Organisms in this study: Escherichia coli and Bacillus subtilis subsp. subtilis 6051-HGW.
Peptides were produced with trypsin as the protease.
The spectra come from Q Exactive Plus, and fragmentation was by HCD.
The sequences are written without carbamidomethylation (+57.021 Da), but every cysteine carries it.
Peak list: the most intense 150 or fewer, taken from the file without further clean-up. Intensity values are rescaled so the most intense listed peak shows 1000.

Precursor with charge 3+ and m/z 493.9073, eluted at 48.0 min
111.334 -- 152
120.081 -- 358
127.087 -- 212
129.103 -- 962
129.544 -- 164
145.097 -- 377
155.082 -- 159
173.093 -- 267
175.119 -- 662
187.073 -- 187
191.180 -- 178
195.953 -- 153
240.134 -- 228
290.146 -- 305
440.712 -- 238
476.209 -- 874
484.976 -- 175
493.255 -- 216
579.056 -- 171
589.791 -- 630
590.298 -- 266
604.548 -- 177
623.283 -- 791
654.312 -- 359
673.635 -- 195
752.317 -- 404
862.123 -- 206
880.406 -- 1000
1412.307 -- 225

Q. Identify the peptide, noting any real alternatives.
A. ATEGLQKEFGEDR
Certainty: firm, 99%

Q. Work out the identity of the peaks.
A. 880.406 [y7]; 476.209 [y4]; 623.283 [y5]; 175.119 [y1]; 589.791 [y10 2+]; 752.317 [y6]; 145.097 [a2]; 654.312 [y11 2+]; 120.081 [imm F]; 290.146 [y2]; 173.093 [b2]; 590.298 [y10 2+ M+1]; 440.712 [y7 2+]; 187.073 [internal-EG]; 155.082 [b2-H2O]

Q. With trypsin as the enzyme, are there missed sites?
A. The number of missed sites is 1: after K7.

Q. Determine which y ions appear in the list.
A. y1, y2, y4, y5, y6, y7, y10 and y11.

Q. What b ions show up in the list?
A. b2.